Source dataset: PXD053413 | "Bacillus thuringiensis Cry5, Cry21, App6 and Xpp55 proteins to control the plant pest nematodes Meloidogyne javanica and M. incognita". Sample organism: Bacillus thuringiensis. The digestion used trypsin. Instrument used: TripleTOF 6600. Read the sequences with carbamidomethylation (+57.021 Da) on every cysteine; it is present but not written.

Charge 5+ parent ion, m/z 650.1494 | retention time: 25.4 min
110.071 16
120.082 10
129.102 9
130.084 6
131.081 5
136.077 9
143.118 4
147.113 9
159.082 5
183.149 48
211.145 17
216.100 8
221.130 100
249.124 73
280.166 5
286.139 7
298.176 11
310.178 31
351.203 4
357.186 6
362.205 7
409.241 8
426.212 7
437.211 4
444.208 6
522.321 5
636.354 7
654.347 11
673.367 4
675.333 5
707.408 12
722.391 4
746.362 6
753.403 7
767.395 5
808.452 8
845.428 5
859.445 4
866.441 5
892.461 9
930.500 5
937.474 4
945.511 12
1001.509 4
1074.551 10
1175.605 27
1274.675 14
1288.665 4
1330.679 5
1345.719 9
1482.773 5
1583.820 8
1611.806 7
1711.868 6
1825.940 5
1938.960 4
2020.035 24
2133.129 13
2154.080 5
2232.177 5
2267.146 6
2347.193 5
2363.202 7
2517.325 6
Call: TFIPLSAGLDVIGHELTHAVTEHTANLVYK
Confidence: 99%
Formula: C148H232N38O44; Precursor error: +0.7 ppm; Intensity explained: 79%; Backbone bonds with an ion: 22 of 29; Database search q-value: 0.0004; Precursor neutral mass: 3245.711 Da; Stretches of unproven order: T1-F2, P4-L5, S6-A7, G8-L9, G13-H14, E15-L16, A25-N26
What each peak is: 110.071 [H immonium] | 120.082 [F immonium] | 129.102 [y1-18] | 130.084 [y1-17] | 136.077 [Y immonium] | 147.113 [y1] | 183.149 [int. IP-28] | 211.145 [int. IP] | 216.100 [int. SAG] | 221.130 [a2] | 249.124 [b2] | 280.166 [int. PLS-18] | 286.139 [int. GLD] | 298.176 [int. PLS] | 310.178 [y2] | 362.205 [b3] | 409.241 [y3] | 437.211 [int. IGHE] | 522.321 [y4] | 673.367 [y12^2+] | 707.408 [y6] | 808.452 [y7] | 892.461 [y25^3+] | 945.511 [y8] | 1001.509 [y18-18^2+] | 1074.551 [y9] | 1175.605 [y10] | 1274.675 [y11] | 1345.719 [y12] | 1482.773 [y13] | 1583.820 [y14] | 1825.940 [y16] | 2020.035 [y18] | 2133.129 [y19] | 2232.177 [y20] | 2347.193 [y21] | 2517.325 [y23]